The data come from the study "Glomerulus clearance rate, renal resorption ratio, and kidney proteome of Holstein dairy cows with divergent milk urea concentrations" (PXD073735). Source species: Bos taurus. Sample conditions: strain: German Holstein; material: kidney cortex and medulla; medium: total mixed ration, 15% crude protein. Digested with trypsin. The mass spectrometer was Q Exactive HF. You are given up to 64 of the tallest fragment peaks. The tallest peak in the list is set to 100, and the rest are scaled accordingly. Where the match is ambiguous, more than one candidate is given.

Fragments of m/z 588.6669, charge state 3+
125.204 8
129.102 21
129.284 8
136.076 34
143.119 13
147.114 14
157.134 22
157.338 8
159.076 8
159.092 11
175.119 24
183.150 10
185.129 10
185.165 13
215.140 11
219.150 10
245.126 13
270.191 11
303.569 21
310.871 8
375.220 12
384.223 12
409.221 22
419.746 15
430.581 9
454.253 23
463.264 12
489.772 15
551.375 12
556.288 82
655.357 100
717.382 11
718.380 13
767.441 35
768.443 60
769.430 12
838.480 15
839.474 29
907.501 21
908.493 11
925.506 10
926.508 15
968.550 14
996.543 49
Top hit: LRPLASEASAIVFFSR, probability 99%
PTMs: none
Molecular formula: C81H130N22O22
Calculated mass: 1762.9730 Da
Intensity explained: 73%
Bond coverage: 10 of 15
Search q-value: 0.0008
Protein's organism: Bos taurus
Measured neutral mass: 1762.979 Da
Fragment matches: 157.13 (int(LA-CO)); 159.08 (int(AS)); 175.12 (y1); 185.13 (int(LA)); 245.13 (y2-NH3); 270.19 (b2); 375.22 (b7-H2O++); 384.22 (b7++); 409.22 (y3); 419.75 (b8++); 454.25 (b9-H2O++); 463.26 (b9++); 489.77 (b10-H2O++); 551.38 (b5); 556.29 (y4); 655.36 (y5); 767.44 (b7); 768.44 (y6); 838.48 (b8); 839.47 (y7); 907.50 (b9-H2O); 908.49 (b9-NH3); 925.51 (b9); 926.51 (y8); 968.55 (a10); 996.54 (b10)